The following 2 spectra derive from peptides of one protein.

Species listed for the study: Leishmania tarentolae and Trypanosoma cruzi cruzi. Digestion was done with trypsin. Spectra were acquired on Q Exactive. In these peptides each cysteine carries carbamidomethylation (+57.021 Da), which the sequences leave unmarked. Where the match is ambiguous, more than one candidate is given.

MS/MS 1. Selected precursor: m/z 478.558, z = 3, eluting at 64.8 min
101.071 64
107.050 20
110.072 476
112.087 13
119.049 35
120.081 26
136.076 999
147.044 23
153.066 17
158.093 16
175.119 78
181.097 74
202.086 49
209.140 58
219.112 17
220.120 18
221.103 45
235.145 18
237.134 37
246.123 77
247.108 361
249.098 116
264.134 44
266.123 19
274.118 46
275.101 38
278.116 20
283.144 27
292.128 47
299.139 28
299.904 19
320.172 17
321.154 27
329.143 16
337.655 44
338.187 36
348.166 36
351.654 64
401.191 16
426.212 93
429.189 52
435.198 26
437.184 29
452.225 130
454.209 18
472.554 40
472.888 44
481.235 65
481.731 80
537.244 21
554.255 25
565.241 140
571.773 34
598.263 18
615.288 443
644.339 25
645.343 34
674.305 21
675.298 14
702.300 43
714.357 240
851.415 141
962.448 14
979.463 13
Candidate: QYYQHVYNYR - confident, 99%
Peaks accounted for: 175.12 -> y1, 452.23 -> y3, 615.29 -> y4, 714.36 -> y5, 851.42 -> y6, 426.21 -> y6(2+), 571.77 -> y8(2+), 292.13 -> b2, 158.09 -> y1-NH3, 320.17 -> y2-H2O, 321.15 -> y2-NH3, 435.20 -> y3-NH3, 598.26 -> y4-NH3, 962.45 -> y7-NH3, 481.73 -> y7-NH3(2+), 274.12 -> b2-H2O, 275.10 -> b2-NH3, 437.18 -> b3-H2O, 565.24 -> b4-H2O, 702.30 -> b5-H2O, 351.65 -> b5-H2O(2+), 401.19 -> b6-H2O(2+), 101.07 -> a1, 264.13 -> a2, 472.55 -> parent-H2O(3+), 209.14 -> HV-CO internal, 237.13 -> HV internal, 266.12 -> QH internal, 278.12 -> YN internal, 429.19 -> YQH internal, 110.07 -> Imm-H, 112.09 -> Imm-R-NH3, 136.08 -> Imm-Y, 472.89 -> parent-H2O(3+) isotope

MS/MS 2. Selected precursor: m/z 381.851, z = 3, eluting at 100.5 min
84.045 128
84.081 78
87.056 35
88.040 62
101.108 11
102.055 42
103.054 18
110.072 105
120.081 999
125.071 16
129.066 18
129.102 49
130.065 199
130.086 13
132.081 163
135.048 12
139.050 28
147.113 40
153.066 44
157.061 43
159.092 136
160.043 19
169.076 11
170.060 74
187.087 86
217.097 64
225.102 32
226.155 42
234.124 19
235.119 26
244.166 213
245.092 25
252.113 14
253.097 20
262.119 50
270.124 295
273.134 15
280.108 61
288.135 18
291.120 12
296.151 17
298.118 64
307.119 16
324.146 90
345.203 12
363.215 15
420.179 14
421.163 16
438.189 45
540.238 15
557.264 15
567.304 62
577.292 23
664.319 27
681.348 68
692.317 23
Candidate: EWFNWHPK - confident, 99%
Peaks accounted for: 147.11 -> y1, 244.17 -> y2, 567.30 -> y4, 681.35 -> y5, 129.10 -> y1-H2O, 130.09 -> y1-NH3, 226.16 -> y2-H2O, 363.22 -> y3-H2O, 664.32 -> y5-NH3, 298.12 -> b2-H2O, 102.06 -> a1, 288.14 -> a2, 234.12 -> FN-CO internal, 235.12 -> HP internal, 262.12 -> FN internal, 296.15 -> WH-CO internal, 324.15 -> WH internal, 438.19 -> NWH internal, 84.05 -> Imm-E-H2O, 84.08 -> Imm-K-NH3, 87.06 -> Imm-N, 101.11 -> Imm-K, 110.07 -> Imm-H, 120.08 -> Imm-F, 159.09 -> Imm-W

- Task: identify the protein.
  Rhodanese domain-containing protein (LtaPh_3035700, A0A640KTV9, Leishmania tarentolae).

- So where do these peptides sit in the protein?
  EWFNWHPK (28-35), QYYQHVYNYR (154-163).

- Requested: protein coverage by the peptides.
  The peptides include 18 of the 247 residues of the protein (7%).